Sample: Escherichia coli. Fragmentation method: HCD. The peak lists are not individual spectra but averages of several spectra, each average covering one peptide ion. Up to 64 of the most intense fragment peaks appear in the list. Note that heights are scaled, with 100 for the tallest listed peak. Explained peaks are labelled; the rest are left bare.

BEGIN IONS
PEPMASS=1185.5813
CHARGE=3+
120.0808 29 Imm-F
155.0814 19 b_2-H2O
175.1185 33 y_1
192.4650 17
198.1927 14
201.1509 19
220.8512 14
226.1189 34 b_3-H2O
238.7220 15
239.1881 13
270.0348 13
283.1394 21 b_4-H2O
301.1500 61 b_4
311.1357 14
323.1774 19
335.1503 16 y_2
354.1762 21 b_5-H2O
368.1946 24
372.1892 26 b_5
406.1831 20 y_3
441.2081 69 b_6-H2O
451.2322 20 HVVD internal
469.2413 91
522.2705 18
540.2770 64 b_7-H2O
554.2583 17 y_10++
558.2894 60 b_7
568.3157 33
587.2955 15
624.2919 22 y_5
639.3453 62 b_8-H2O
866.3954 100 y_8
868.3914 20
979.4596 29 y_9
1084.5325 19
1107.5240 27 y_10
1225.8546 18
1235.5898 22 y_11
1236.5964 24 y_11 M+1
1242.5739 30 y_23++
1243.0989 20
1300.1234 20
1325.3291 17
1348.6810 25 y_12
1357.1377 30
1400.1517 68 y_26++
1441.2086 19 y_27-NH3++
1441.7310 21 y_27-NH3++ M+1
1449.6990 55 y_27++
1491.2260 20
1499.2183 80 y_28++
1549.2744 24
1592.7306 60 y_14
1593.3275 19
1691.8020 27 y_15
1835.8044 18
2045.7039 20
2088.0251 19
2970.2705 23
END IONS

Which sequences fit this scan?
ATAGASVVVSDINADAANHVVDEIQQLGGQAFAC[Carbamidomethyl]R [confident]

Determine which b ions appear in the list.
b4, b5 and b7.

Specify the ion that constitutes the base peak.
m/z 866.3954 is labelled y_8, which refers to the last 8 residues (GGQAFACR), charge 1+.

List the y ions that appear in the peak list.
y1, y2, y3, y5, y8, y9, y10, y11, y12, y14, y15, y23, y26, y27 and y28.